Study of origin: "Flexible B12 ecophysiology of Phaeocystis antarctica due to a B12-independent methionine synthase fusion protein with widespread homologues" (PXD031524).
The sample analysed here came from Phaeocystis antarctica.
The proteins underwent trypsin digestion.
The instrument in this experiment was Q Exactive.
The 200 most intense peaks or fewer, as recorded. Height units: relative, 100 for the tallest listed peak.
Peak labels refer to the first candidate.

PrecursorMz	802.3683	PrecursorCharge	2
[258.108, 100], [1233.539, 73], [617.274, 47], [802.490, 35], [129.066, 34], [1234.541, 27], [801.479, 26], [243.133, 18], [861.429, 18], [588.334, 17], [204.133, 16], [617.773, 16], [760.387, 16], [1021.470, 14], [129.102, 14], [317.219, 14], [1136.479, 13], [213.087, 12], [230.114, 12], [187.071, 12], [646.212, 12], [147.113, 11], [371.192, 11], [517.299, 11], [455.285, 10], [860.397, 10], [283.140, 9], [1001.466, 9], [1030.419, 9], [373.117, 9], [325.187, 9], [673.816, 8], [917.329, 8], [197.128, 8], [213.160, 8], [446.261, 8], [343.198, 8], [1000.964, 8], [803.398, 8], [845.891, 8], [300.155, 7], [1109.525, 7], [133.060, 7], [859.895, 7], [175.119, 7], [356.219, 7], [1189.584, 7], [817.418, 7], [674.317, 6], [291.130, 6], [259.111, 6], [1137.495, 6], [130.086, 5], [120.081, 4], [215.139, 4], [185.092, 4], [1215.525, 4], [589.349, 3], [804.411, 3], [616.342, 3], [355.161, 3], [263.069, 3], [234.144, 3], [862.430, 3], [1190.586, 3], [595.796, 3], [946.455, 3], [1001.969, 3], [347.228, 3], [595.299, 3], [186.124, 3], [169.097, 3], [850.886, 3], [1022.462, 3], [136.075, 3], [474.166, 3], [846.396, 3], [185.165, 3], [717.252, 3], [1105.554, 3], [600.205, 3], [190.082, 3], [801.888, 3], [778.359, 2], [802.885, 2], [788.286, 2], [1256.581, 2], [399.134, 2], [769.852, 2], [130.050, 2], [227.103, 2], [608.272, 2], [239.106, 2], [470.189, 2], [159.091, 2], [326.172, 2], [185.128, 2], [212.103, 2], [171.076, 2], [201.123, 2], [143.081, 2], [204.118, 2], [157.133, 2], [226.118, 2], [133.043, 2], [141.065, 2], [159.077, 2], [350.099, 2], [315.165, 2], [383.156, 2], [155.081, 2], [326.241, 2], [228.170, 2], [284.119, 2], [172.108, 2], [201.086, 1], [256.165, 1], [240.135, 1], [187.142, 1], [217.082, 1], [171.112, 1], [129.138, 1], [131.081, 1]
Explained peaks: 147.11 y1, 204.13 y2, 317.22 y3, 446.26 y4, 517.30 y5, 588.33 y6, 760.39 y8, 861.43 y9, 1021.47 y10, 1136.48 y11, 1233.54 y12, 617.27 y12²⁺, 673.82 y13²⁺, 129.07 b2, 258.11 b3, 371.19 b4, 129.10 y1-H2O, 130.09 y1-NH3, 186.12 y2-H2O, 1215.53 y12-H2O, 608.27 y12-H2O²⁺, 230.11 a3, 343.20 a4, 131.08 int TG-CO, 141.07 int TG-H2O, 143.08 int AA, 159.08 int TG, 171.11 int LG, 185.09 int PD-CO, 187.07 int GE, 201.09 int AE, 213.09 int PD, 215.14 int EL-CO, 243.13 int EL, 300.16 int GEL, 326.17 int LPD, 373.12 int PDC(cam), 474.17 int PDC(cam)T, 646.21 int PDC(cam)TGD, 133.04 Imm-C(cam), 259.11 b3+i, 617.77 y12²⁺+i, 674.32 y13²⁺+i, 862.43 y9+i, 1234.54 y12+i
Best match: AGELPDC(cam)TGDAAELGK (high, 99%)
PTMs: carbamidomethylation on C7; Molecular formula: C65H106N18O27S; Theoretical neutral mass: 1602.7196 Da; Precursor mass error: +1.6 ppm; Explained intensity: 63%; Bond coverage: 13 of 15; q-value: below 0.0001; Species: Phaeocystis antarctica; Measured neutral mass: 1602.722 Da
Apparently also in the isolation window: M(ox)DSFYESNPGLSSR, charge 2, m/z 803.34; its peaks: 175.12 y1, 263.07 b2, 350.10 b3, 616.34 y6, 817.42 y8, 946.46 y9, 1109.53 y10, 1256.58 y11